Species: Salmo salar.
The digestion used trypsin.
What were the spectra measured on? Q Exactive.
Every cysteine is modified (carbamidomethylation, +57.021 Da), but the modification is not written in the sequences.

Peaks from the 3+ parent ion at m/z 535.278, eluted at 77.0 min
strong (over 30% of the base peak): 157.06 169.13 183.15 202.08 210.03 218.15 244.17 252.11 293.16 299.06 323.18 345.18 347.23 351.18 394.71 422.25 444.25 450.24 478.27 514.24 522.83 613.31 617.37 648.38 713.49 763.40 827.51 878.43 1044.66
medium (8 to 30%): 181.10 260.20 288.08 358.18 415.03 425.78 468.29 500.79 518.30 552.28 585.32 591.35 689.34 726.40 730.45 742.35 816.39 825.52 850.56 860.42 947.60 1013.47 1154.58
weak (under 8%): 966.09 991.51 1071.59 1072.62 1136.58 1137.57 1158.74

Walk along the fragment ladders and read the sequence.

In neutral form, the 3+ precursor at m/z 535.278 has a mass of 1602.812 Da.

y ladder as read from the C-terminus, with water plus a proton (19.018) as the base:
y2 260.20: +241.18 = a mass that would fit K + L/I
y3 347.23: +87.03 = S
y4 478.27: +131.04 = M
y5 591.35: +113.08 = L/I
y6 648.38: +57.03 = G
y7 763.40: +115.02 = D
y8 878.43: +115.03 = D
y9 991.51: +113.08 = L/I
y10 1154.58: +163.07 = Y
The whole peptide (MH+) lies 449.24 above the last y ion, matching a stretch of undetermined residues

The b-ion series, read from the N-terminus, with a start of 1.007 (one proton):
b? 351.18: +350.17 = a stretch of undetermined residues
b? 450.24: +99.06 = V
b? 613.31: +163.07 = Y
b? 726.40: +113.09 = L/I
b? 1013.47: +287.07 = a stretch of undetermined residues

Putting the steps together: <gap 350.17>VYLDDGLMS<gap 241.18>. This is not a full sequence. I and L are not distinguished.

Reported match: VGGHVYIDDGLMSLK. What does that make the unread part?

Gap 350.17 -> VGGH (350.170)
Gap 241.18 -> LK (241.179)
The peptide's calculated mass is 1602.808 Da.

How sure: firm
Ions assigned: 252.11 is GGH internal; 260.20 is y2; 288.08 is DDG internal; 323.18 is a4; 347.23 is y3; 351.18 is b4; 422.25 is a5; 450.24 is b5; 478.27 is y4; 585.32 is a6; 591.35 is y5; 613.31 is b6; 648.38 is y6; 726.40 is b7; 763.40 is y7; 860.42 is y8-18; 878.43 is y8; 991.51 is y9; 1013.47 is b10; 1136.58 is y10-18; 1137.57 is y10-18 iso1; 1154.58 is y10
Likely also present: SNPM(ox)LPPHVVLAIAK (3+), giving 202.08 is b2; 218.15 is y2; 713.49 is y7; 850.56 is y8; 947.60 is y9; 1044.66 is y10